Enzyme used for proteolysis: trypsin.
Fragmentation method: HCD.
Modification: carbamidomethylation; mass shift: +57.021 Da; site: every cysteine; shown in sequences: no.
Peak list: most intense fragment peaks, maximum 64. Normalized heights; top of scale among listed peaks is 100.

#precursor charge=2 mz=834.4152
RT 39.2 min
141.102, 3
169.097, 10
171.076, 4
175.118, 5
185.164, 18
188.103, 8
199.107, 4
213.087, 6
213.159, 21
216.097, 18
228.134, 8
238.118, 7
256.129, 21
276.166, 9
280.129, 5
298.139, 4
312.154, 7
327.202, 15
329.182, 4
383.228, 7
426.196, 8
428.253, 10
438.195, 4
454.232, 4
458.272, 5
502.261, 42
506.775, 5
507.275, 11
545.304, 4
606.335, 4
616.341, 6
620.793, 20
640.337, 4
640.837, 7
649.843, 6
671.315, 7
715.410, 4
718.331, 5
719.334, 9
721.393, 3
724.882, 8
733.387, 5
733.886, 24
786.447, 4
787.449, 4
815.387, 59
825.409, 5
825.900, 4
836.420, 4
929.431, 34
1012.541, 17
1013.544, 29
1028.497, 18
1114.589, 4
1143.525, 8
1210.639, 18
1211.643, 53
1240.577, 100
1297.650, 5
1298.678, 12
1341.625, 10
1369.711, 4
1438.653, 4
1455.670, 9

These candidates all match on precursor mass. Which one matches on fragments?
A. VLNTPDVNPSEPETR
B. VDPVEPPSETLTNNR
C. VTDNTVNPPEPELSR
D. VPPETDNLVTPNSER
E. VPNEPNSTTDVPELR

Candidate A. In terms of matched b and y ions, the counts are 16 for A, 2 for B, 1 for C, 1 for D and 1 for E.

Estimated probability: 0.99
Matched peaks: y11 at 1240.577, y7 at 815.387, y4 at 502.261, y8 at 929.431, b2 at 213.159, y11++ at 620.793, int. NT at 216.097, y9 at 1028.497, a2 at 185.164, b3 at 327.202, b4 at 428.253, y12 at 1341.625, y2 at 276.166, y13-H2O++ at 719.334, y13 at 1455.670, int. PDVN at 426.196, int. NT-CO at 188.103, y10 at 1143.525, int. LN at 228.134, y12++ at 671.315, int. PDV at 312.154, int. PD at 213.087, precursor-H2O++ at 825.409, y1 at 175.118, y6 at 718.331, int. LNT at 329.182, int. TP at 199.107, precursor-NH3++ at 825.900, b8-NH3 at 836.420, y13-NH3 at 1438.653, b7-H2O at 721.393